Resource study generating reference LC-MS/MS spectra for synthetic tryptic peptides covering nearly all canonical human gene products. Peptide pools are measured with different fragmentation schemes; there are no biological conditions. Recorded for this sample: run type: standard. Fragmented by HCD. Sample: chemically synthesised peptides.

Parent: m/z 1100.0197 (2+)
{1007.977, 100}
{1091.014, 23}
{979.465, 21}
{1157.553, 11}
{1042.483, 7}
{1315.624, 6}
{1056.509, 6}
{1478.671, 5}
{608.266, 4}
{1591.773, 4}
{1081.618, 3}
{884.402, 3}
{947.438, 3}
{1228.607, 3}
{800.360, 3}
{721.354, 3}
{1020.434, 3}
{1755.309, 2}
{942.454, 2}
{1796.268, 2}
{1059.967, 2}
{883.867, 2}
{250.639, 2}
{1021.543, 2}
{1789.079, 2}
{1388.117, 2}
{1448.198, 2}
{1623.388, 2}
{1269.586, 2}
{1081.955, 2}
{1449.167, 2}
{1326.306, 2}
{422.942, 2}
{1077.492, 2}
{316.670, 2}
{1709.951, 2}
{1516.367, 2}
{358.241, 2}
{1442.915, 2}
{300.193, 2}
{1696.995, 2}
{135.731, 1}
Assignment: SPGPGPDLYSAPIFSSNYSSR (firm)
Modified residues: none; Chemical formula: C98H143N25O33; Theoretical neutral mass: 2198.0280 Da; Precursor mass error: -1.4 ppm; Share of listed intensity explained: 78%; Neutral mass: 2198.025 Da; Residues the ladder does not order: P4-D7, P12-I13, S15-R21
Matched peaks: b7 = 608.266 | b8 = 721.354 | y7 = 800.360 | b9 = 884.402 | y8 = 947.438 | y18 2+ = 979.465 | y19 2+ = 1007.977 | b11 = 1042.483 | y20 2+ = 1056.509 | precursor-H2O 2+ = 1091.014 | y10 = 1157.553 | y11 = 1228.607 | y12 = 1315.624 | y13 = 1478.671 | y14 = 1591.773